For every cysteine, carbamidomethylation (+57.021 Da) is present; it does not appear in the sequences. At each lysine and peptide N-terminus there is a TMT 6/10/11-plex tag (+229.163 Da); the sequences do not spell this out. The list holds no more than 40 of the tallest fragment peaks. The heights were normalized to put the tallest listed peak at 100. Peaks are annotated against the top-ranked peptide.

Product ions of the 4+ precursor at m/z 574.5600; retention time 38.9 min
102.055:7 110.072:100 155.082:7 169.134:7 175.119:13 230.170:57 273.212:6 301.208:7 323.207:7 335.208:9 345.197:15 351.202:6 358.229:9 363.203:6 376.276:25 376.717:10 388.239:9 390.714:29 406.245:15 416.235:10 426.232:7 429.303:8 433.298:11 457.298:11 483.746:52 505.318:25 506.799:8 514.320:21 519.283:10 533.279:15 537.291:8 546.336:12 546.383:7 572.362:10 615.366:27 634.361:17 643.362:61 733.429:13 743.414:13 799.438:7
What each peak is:
102.06  Imm-E
110.07  Imm-H
155.08  internal PG
230.17  intact tag
273.21  a_1
301.21  b_1
351.20  internal VPGP
358.23  b_2
376.28  y_1
390.71  b_6^2+
426.23  b_7^2+
429.30  a_3
457.30  b_3
483.75  b_8^2+
505.32  y_2
514.32  b_4
533.28  b_9^2+
615.37  a_5
634.36  y_3
643.36  b_5
733.43  y_4
Peptide candidates:
- AGVGEHADVPGPVM[+15.9949]VEEK | 0.99
Modifications: oxidation on M14
Intensity explained: 73%
Bonds covered: 13 of 17
Residues the ladder does not order: P10-M14

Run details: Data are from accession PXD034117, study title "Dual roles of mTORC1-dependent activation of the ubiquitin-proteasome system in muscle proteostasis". This sample is of Mus musculus origin. Sample details: material: skeletal muscle. Proteins were digested with trypsin. Mass spectrometer used: Q Exactive HF.